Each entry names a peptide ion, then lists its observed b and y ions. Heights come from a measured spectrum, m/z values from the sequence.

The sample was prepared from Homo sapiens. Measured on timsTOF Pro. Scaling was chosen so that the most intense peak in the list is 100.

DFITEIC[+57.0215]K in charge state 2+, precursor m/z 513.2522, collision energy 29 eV
picco 307.1435: 54 (y2)
picco 420.2275: 53 (y3)
picco 549.2701: 58 (y4)
picco 650.3178: 100 (y5)
picco 763.4019: 43 (y6)

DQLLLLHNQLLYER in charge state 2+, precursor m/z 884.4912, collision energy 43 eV
picco 244.0928: 90 (b2)
picco 357.1768: 100 (b3)
picco 467.2249: 46 (y3)
picco 470.2609: 87 (b4)
picco 580.3090: 35 (y4)
picco 583.3450: 36 (b5)
picco 693.3930: 8 (y5)
picco 696.4291: 42 (b6)
picco 821.4516: 54 (y6)
picco 833.4880: 8 (b7)
picco 935.4945: 48 (y7)
picco 1072.5535: 17 (y8)
picco 1185.6375: 50 (y9)
picco 1298.7216: 61 (y10)

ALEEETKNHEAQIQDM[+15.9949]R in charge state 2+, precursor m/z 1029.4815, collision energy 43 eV
picco 322.1544: 59 (y2)
picco 565.2399: 100 (y4)
picco 572.2562: 32 (b5)
picco 678.3239: 39 (y5)
picco 801.3989: 76 (b7)
picco 877.4196: 53 (y7)
picco 1006.4622: 32 (y8)
picco 1052.5007: 79 (b9)
picco 1143.5211: 13 (y9)
picco 1181.5433: 29 (b10)
picco 1252.5804: 60 (b11)
picco 1257.5641: 36 (y10)

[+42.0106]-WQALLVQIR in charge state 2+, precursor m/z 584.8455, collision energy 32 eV
picco 288.2030: 100 (y2)
picco 357.1557: 16 (b2)
picco 416.2616: 15 (y3)
picco 515.3300: 54 (y4)
picco 628.4141: 95 (y5)
picco 741.4981: 71 (y6)
picco 812.5353: 59 (y7)
picco 940.5938: 13 (y8)

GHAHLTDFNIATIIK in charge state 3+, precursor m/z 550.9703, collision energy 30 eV
picco 260.1969: 95 (y2)
picco 266.1248: 65 (b3)
picco 366.6748: 72 (b7++)
picco 373.2809: 47 (y3)
picco 403.1837: 51 (b4)
picco 440.2090: 38 (b8++)
picco 474.3286: 45 (y4)
picco 497.2305: 79 (b9++)
picco 516.2678: 9 (b5)
picco 545.3657: 65 (y5)
picco 553.7725: 40 (b10++)
picco 589.2911: 22 (b11++)
picco 617.3154: 56 (b6)
picco 658.4498: 29 (y6)
picco 696.3569: 32 (b13++)
picco 732.3423: 100 (b7)
picco 772.4927: 42 (y7)
picco 879.4108: 34 (b8)
picco 993.4537: 50 (b9)

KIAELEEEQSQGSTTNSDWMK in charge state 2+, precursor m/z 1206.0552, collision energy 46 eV
picco 278.1533: 71 (y2)
picco 313.2234: 44 (b3)
picco 442.2660: 74 (b4)
picco 464.2326: 36 (y3)
picco 666.2916: 100 (y5)
picco 813.4352: 24 (b7)
picco 881.3822: 31 (y7)
picco 942.4778: 58 (b8)
picco 982.4299: 93 (y8)
picco 1069.4619: 29 (y9)
picco 1126.4834: 62 (y10)
picco 1157.5685: 45 (b10)
picco 1254.5419: 13 (y11)
picco 1341.5740: 26 (y12)
picco 1469.6326: 69 (y13)

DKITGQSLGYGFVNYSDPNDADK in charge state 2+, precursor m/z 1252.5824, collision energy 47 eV
picco 333.1768: 66 (y3)
picco 357.2133: 54 (b3)
picco 458.2609: 67 (b4)
picco 515.2824: 53 (b5)
picco 643.3409: 38 (b6)
picco 659.2995: 100 (y6)
picco 774.3264: 48 (y7)
picco 861.3585: 39 (y8)
picco 1063.5419: 32 (b10)
picco 1237.5331: 38 (y11)
picco 1384.6016: 48 (y12)
picco 1441.6230: 59 (y13)

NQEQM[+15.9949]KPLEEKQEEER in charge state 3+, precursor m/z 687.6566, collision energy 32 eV
picco 243.1088: 36 (b2)
picco 304.1616: 55 (y2)
picco 345.6563: 81 (y5++)
picco 372.1514: 33 (b3)
picco 409.7038: 97 (y6++)
picco 433.2041: 39 (y3)
picco 474.2251: 55 (y7++)
picco 500.2100: 42 (b4)
picco 538.7463: 45 (y8++)
picco 557.7635: 40 (b9++)
picco 562.2467: 59 (y4)
picco 595.2884: 49 (y9++)
picco 643.8148: 78 (y10++)
picco 647.2454: 42 (b5)
picco 686.3323: 50 (b11++)
picco 690.3053: 65 (y5)
picco 707.8622: 54 (y11++)
picco 750.3616: 50 (b12++)
picco 775.3403: 9 (b6)
picco 781.3799: 55 (y12++)
picco 818.4003: 50 (y6)
picco 845.4092: 100 (y13++)
picco 879.4042: 37 (b14++)
picco 909.9305: 76 (y14++)
picco 947.4429: 23 (y7)
picco 985.4772: 88 (b8)
picco 1076.4855: 19 (y8)
picco 1189.5696: 38 (y9)
picco 1243.5624: 17 (b10)
picco 1286.6223: 10 (y10)

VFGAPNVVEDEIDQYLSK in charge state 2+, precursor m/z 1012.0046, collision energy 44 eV
picco 234.1448: 15 (y2)
picco 247.1441: 22 (b2)
picco 304.1656: 88 (b3)
picco 347.2289: 21 (y3)
picco 375.2027: 100 (b4)
picco 472.2554: 18 (b5)
picco 510.2922: 61 (y4)
picco 586.2984: 45 (b6)
picco 638.3508: 34 (y5)
picco 685.3668: 88 (b7)
picco 753.3777: 45 (y6)
picco 784.4352: 25 (b8)
picco 866.4618: 21 (y7)
picco 913.4778: 23 (b9)
picco 995.5044: 18 (y8)
picco 1028.5048: 15 (b10)
picco 1110.5314: 24 (y9)
picco 1157.5474: 12 (b11)
picco 1239.5740: 19 (y10)
picco 1270.6313: 16 (b12)
picco 1338.6423: 32 (y11)
picco 1437.7108: 13 (y12)
picco 1551.7537: 7 (y13)
picco 1648.8065: 10 (y14)
picco 1676.7803: 10 (b15)